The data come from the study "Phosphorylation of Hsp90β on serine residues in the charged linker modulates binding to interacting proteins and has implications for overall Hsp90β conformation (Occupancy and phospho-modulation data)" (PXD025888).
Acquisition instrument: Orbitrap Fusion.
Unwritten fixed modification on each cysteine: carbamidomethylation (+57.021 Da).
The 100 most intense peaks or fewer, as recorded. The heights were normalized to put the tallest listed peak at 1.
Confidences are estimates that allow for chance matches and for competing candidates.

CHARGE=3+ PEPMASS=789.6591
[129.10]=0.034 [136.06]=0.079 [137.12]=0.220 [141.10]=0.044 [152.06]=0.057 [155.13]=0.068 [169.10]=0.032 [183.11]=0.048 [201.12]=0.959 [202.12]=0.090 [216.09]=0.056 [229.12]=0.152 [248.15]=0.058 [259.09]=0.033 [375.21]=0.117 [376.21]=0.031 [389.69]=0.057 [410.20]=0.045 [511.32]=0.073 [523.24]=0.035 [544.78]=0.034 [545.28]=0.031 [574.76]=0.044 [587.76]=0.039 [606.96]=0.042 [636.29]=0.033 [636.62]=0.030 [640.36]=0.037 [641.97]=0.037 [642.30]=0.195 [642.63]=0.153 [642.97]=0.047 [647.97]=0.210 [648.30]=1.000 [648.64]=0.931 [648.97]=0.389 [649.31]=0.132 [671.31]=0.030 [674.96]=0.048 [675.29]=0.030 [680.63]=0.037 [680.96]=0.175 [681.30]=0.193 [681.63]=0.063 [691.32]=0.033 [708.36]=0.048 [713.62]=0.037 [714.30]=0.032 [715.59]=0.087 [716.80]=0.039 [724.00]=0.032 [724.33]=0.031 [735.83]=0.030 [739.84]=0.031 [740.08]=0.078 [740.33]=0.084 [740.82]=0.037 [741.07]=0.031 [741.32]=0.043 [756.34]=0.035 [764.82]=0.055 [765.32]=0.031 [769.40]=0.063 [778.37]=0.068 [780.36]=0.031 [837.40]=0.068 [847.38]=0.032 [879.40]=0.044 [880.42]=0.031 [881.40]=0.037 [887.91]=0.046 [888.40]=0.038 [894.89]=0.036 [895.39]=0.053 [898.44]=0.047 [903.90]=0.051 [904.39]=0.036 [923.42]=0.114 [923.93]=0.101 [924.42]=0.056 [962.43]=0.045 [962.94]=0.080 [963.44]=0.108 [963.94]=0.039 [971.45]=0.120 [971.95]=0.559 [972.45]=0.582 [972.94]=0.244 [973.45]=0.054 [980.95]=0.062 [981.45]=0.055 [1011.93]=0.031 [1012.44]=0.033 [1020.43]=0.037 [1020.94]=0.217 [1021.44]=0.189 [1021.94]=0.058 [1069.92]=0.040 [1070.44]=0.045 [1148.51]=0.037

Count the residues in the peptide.
19 residues long.

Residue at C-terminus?
K (lysine).

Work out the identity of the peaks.
* 155.13 = y1 +K(+8)
* 375.21 = y3 +GY
* 511.32 = y4 +K(+8)
* 640.36 = y5 +E
* 769.40 = y6 +E
* 898.44 = y7 +E
* 1069.92 = y17 2+
* 713.62 = y17 3+
* 229.12 = b2 +DL
* 137.12 = y1-H2O
* 376.21 = y6-H2O 2+
* 880.42 = y7-H2O
* 881.40 = y7-NH3
* 1020.94 = y17-H3PO4 2+
* 201.12 = a2
* 202.12 = a2 M+1
* 1021.44 = y17-H3PO4 2+ M+1
* 1021.94 = y17-H3PO4 2+ M+2
* 1070.44 = y17 2+ M+1

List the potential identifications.
DLPAQR(+10)GEES(ph)S(ph)EEEEK(+8)GYK(+8)
Certainty: 99%